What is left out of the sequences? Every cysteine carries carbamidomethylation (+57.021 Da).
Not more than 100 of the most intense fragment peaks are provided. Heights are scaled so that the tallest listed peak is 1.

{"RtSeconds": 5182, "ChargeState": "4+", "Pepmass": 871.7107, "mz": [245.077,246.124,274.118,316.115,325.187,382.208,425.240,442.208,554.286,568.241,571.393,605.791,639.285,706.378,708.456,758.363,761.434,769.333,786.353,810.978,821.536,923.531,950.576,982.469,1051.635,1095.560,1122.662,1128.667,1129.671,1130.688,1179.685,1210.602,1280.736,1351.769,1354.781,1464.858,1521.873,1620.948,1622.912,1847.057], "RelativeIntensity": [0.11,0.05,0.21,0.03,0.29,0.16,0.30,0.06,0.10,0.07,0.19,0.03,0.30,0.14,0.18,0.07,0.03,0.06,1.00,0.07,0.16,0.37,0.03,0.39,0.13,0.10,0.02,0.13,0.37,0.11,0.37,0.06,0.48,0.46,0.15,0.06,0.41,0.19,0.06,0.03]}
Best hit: NTTHNAFPVLDEAEVPQVGLATGATELHGLILR [near certain]
Modifications: none
Molecular formula: C154H247N43O49
Calculated monoisotopic mass: 3482.8158 Da
Mass error: -0.6 ppm
Intensity explained: 83%
Observed mass: 3482.814 Da
Annotation:
245.08 → int(DE)
316.12 → int(DEA)
325.19 → int(VPQ)
382.21 → int(PQVG)
425.24 → int(PVLD)
442.21 → b8^2+
554.29 → int(PVLDE)
568.24 → b5
571.39 → y5
605.79 → b11^2+
639.29 → b6
708.46 → y6
758.36 → a7
761.43 → y15^2+
769.33 → b7-17
786.35 → b7
810.98 → y16^2+
821.54 → y7
923.53 → y18^2+
950.58 → y8
982.47 → b9
1051.64 → y9
1095.56 → b10
1122.66 → y10
1179.69 → y11
1210.60 → b11
1280.74 → y12
1351.77 → y13
1464.86 → y14
1521.87 → y15
1620.95 → y16

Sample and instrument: Derived from Arabidopsis thaliana. Digest: trypsin. MS/MS acquired on Q Exactive.